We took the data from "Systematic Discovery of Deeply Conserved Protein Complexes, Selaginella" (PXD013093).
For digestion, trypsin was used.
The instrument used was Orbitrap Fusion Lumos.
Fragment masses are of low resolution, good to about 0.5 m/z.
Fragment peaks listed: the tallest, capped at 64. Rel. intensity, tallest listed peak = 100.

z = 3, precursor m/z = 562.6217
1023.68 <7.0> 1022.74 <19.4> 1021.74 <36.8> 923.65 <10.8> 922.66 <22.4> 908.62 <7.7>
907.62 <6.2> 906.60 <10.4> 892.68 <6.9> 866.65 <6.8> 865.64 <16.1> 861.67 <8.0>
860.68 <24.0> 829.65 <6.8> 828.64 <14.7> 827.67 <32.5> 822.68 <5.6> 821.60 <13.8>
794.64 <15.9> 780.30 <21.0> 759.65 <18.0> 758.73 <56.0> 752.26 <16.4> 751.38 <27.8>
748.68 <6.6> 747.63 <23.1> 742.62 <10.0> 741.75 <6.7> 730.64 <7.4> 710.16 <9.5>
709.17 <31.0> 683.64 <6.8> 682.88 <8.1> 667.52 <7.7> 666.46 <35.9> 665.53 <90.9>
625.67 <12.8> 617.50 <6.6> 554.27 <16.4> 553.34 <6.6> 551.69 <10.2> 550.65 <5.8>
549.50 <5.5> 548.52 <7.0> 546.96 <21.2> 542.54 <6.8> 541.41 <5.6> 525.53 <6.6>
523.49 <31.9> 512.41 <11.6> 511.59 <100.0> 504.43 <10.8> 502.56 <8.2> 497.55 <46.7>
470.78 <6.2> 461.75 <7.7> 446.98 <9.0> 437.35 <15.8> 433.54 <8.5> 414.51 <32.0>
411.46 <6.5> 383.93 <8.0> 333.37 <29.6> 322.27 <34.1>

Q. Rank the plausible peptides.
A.
1. ALETHEIAGVVEDFR, confident

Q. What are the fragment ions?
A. 322.27 y2; 333.37 y5++; 411.46 y7++; 433.54 b8++; 437.35 y3; 446.98 y8++; 502.56 b10-H2O++; 511.59 b10++; 548.52 y4-H2O; 625.67 b12++; 665.53 y5; 666.46 y5 isotope; 682.88 b13++; 742.62 y13-H2O++; 747.63 b14-H2O++ or y6-NH3; 794.64 b7; 821.60 y7; 822.68 y7 isotope; 865.64 b8; 866.65 b8 isotope; 892.68 y8; 922.66 b9; 923.65 b9 isotope; 1021.74 b10; 1022.74 b10 isotope